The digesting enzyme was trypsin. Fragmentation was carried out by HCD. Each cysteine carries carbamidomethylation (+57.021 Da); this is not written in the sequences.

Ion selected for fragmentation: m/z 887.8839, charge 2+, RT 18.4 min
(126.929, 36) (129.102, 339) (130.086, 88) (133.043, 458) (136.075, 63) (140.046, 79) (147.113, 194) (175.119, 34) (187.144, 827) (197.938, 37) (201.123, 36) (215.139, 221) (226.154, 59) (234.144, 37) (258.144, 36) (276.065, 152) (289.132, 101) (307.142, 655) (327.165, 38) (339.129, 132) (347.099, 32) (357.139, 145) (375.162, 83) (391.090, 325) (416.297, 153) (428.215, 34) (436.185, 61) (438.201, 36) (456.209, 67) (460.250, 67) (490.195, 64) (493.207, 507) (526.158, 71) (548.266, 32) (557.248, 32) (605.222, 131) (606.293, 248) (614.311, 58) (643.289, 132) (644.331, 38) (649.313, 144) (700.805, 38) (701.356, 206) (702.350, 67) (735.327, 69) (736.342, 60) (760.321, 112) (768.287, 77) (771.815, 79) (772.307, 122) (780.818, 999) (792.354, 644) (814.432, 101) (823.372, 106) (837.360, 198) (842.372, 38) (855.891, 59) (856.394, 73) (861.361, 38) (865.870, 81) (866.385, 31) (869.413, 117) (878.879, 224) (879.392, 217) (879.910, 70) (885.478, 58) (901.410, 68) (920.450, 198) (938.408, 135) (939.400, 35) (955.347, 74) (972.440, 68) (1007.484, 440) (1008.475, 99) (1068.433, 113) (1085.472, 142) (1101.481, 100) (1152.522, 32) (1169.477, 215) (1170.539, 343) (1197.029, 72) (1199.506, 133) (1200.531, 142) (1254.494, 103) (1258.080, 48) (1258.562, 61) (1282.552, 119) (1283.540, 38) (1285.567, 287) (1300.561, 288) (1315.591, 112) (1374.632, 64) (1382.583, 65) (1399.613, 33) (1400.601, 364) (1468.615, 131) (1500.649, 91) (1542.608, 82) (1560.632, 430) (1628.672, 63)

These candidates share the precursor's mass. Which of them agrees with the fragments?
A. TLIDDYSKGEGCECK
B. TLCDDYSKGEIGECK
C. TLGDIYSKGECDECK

B

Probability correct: 99%
Peak identities:
m/z 780.818: y13++
m/z 187.144: a2
m/z 307.142: y2
m/z 792.354: y7
m/z 493.207: y4
m/z 133.043: imm(C(cam))
m/z 1007.484: y9
m/z 1560.632: y13
m/z 1400.601: y12
m/z 1170.539: y10
m/z 129.102: y1-H2O
m/z 391.090: internal CDD
m/z 1285.567: y11
m/z 606.293: y5
m/z 878.879: precursor-H2O++
m/z 215.139: b2
m/z 1169.477: b10
m/z 837.360: y14++
m/z 920.450: y8
m/z 147.113: y1
m/z 276.065: internal CD
m/z 643.289: y11++
m/z 605.222: b5
m/z 1468.615: b13
m/z 772.307: y13-NH3++
m/z 1282.552: b11
m/z 289.132: y2-H2O
m/z 130.086: y1-NH3
m/z 1542.608: y13-H2O
m/z 771.815: y13-H2O++
m/z 768.287: b6
m/z 735.327: y6
m/z 1382.583: y12-H2O
m/z 490.195: b4
m/z 1628.672: b14
m/z 136.075: imm(Y)
m/z 436.185: y3
m/z 700.805: y12++
m/z 347.099: internal GEC
m/z 1152.522: y10-H2O